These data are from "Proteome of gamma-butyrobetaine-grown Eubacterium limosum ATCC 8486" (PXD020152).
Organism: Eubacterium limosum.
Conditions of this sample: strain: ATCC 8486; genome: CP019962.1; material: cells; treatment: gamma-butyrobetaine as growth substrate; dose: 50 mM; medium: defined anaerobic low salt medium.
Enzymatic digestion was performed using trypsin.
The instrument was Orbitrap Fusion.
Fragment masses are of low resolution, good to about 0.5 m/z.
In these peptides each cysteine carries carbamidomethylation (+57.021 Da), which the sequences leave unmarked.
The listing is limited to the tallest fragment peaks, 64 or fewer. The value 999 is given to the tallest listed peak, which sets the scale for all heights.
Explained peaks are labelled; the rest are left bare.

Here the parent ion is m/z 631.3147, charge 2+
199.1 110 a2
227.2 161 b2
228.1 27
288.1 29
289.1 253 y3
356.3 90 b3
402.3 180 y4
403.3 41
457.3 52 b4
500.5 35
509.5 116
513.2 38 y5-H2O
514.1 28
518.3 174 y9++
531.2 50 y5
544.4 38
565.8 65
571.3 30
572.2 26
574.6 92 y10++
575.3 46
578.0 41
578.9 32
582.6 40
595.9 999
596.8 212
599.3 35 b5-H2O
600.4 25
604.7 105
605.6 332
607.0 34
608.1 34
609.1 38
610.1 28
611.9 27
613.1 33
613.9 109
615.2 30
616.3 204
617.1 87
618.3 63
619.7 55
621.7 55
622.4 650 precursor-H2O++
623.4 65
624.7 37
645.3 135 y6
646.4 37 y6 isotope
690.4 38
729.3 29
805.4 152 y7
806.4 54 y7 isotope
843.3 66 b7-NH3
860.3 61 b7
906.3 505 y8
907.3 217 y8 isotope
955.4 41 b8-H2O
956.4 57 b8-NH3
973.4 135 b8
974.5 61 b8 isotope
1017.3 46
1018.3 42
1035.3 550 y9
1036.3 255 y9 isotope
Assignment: ILETCNEIGGR
ID confidence: 0.99
Elemental formula: C51H88N16O19S; Bonds covered: 8 of 10; Protein match: Argininosuccinate synthase (argG, A0A1H0N1J3); Order not fixed by the main ion series: G9-R11